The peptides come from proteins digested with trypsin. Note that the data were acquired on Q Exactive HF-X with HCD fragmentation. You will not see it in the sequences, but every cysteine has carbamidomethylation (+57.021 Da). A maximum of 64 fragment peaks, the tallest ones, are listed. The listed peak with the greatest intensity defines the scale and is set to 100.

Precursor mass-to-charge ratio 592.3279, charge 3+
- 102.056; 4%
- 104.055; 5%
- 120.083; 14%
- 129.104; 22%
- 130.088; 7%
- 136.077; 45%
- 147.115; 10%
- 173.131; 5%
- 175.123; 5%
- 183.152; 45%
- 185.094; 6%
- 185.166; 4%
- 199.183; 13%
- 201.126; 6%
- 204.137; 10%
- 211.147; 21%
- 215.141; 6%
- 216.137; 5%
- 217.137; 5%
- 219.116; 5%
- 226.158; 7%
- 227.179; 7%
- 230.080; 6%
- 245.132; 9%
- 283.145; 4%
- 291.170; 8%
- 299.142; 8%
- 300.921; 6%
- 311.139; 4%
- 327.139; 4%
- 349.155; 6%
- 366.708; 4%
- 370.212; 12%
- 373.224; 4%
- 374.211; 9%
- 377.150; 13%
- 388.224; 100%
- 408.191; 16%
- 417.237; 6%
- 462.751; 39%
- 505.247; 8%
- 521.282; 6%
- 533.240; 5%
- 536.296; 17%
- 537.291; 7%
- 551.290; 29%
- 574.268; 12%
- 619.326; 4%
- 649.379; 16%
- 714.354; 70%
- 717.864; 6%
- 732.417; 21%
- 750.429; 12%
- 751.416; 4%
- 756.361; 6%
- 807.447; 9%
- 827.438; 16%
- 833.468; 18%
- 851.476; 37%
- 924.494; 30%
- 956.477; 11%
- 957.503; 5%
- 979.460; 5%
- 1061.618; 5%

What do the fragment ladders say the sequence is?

Precursor m/z 592.3279, charge 3+, neutral mass 1773.962 Da.

The y ladder begins at 19.018 (water plus a proton) and is read from the C-terminus:
y1 147.115: +128.097 = K
y2 204.137: +57.022 = G
y3 291.170: +87.033 = S
y4 388.224: +97.054 = P
y5 551.290: +163.066 = Y
y6 714.354: +163.064 = Y
y7 827.438: +113.084 = L/I
y8 924.494: +97.056 = P
Interval from the last y ion to the full peptide (MH+): 850.48 = an unassigned stretch

Reading the b ions from the N-terminus, with a proton (1.007) as the start:
b2 226.158: +225.151 = a gap that fits K + P (order open)
b3 373.224: +147.066 = F
b4 536.296: +163.072 = Y
b5 649.379: +113.083 = L/I
b6 750.429: +101.050 = T
b7 851.476: +101.047 = T
b9 1061.618: +210.142 = a gap that fits L/I + P (order open)

Result: [gap 225.151]FYLTTPLYYPSGK, incomplete where a mass is shown. Mass does not tell L from I, so L stands for either.

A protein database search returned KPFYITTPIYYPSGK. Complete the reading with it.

225.151: KP, 225.148 by calculation
Calculated mass 1773.934 Da; observed 1773.962 Da.

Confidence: 0.99
Peak identities: 388.224 = y4, 714.354 = y6, 183.152 = internal PI-CO, 136.077 = Imm-Y, 462.751 = y8++, 851.476 = b7, 924.494 = y8, 551.290 = y5, 129.104 = y1-H2O, 211.147 = internal PI, 732.417 = b6-H2O, 833.468 = b7-H2O, 536.296 = b4, 827.438 = y7, 649.379 = b5, 120.083 = Imm-F, 750.429 = b6, 370.212 = y4-H2O, 204.137 = y2, 147.115 = y1, 374.211 = internal PIY, 245.132 = internal PF, 291.170 = y3, 299.142 = internal YY-CO, 226.158 = b2, 130.088 = y1-NH3, 417.237 = b7-H2O++, 521.282 = internal PFYI, 185.094 = internal PS, 215.141 = internal IT, 217.137 = internal PF-CO, 1061.618 = b9, 327.139 = internal YY, 373.224 = b3, 366.708 = b6-H2O++